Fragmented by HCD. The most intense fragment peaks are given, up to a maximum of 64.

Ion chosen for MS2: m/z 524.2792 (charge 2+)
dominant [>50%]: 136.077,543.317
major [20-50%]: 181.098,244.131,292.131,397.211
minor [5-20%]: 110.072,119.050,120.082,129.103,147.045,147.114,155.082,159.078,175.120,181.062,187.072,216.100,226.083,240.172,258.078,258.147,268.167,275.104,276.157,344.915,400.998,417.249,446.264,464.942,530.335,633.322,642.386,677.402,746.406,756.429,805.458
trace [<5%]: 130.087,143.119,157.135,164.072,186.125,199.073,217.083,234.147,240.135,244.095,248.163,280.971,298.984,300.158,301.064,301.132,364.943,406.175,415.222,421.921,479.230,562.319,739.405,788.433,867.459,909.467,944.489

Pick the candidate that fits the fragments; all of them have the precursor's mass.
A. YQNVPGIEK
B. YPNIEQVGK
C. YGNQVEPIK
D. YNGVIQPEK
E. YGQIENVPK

A: YQNVPGIEK.

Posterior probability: 99%
Annotation: 129.103 -> y1-H2O, 130.087 -> y1-NH3, 136.077 -> immonium Y, 147.114 -> y1, 155.082 -> internal PG, 258.147 -> y2-H2O, 268.167 -> internal PGI, 275.104 -> b2-NH3, 276.157 -> y2, 292.131 -> b2, 300.158 -> internal GIE, 397.211 -> internal PGIE, 406.175 -> b3, 446.264 -> y4, 543.317 -> y5, 642.386 -> y6, 739.405 -> y7-NH3, 756.429 -> y7, 867.459 -> y8-NH3